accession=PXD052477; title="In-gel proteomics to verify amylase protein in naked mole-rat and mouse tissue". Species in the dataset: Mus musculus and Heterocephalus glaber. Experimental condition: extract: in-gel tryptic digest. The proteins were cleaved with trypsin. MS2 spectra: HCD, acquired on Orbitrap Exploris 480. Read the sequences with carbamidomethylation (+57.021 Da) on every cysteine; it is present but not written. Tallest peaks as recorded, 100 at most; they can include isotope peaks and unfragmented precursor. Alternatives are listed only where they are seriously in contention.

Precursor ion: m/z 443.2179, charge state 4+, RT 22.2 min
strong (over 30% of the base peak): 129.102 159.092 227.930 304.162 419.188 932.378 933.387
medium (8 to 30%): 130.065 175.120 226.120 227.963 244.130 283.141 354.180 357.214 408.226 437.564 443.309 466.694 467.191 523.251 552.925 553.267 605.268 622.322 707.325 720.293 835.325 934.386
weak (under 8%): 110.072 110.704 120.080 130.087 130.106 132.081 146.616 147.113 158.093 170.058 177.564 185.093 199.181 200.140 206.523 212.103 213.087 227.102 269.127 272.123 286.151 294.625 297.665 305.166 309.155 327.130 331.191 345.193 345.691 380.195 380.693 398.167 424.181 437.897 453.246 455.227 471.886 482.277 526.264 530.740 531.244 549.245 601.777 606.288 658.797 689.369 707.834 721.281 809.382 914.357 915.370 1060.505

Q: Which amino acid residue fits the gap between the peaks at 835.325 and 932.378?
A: gap=97.053; residue=proline (P); residue mass=97.053

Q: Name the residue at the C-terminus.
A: R, arginine.

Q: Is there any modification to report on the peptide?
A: No reportable modification.

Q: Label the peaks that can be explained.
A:
175.120 → y1
304.162 → y2
419.188 → y3
605.268 → y4
720.293 → y5
835.325 → y6
932.378 → y7
466.694 → y7^2
530.740 → y8^2
601.777 → y10^2
658.797 → y11^2
707.325 → y12^2
471.886 → y12^3
552.925 → y14^3
357.214 → b3
158.093 → y1-17
286.151 → y2-18
294.625 → y4-17^2
622.322 → b6-17
185.093 → DP-28 internal
200.140 → AK internal
212.103 → PN internal
213.087 → DP internal
244.130 → KD internal
283.141 → PNA internal
327.130 → DPN internal
354.180 → PNAA internal
398.167 → DPNA internal
455.227 → KDPN internal
482.277 → PNAAK internal
159.092 → immonium W
305.166 → y2 isotope
467.191 → y7^2 isotope
531.244 → y8^2 isotope
933.387 → y7 isotope
934.386 → y7 2nd isotope

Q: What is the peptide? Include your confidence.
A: {"IKDPNAAKPDDWDER": "99%"}